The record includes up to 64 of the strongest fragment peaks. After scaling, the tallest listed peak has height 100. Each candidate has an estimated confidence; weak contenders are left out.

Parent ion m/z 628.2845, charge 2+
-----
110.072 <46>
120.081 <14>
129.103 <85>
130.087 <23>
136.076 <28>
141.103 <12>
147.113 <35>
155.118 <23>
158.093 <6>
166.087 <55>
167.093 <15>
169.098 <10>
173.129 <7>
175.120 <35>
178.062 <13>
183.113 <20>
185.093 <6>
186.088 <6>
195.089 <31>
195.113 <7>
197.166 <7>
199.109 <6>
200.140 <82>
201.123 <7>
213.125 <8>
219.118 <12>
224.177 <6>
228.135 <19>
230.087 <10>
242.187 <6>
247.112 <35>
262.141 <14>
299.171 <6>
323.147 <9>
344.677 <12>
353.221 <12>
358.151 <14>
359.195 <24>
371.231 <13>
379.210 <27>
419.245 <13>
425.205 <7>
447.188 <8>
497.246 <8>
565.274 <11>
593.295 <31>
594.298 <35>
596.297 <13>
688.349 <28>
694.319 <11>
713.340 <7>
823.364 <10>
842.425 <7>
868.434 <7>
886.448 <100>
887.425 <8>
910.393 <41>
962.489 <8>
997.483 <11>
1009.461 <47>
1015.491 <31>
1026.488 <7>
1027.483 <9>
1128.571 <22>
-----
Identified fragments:
y9 1009.46
y8 910.39
b2 247.11
y1 175.12
y3 379.21
b2-CH4SO 183.11
immonium F 120.08
a2 219.12
y6 694.32
y5 565.27
y7 823.36
y8-NH3++ 447.19
y1-NH3 158.09
Ranked matches: {"VM[Oxidation]VSEEADGFR": 0.99}
Elemental formula: C52H82N14O20S
Theoretical neutral mass: 1254.5551 Da
Cleavages seen: 7 of 10
Residues whose order the peaks leave open: V1-M2, A7-D8, G9-F10

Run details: Enzyme used for proteolysis: trypsin. Fragmentation was done with HCD.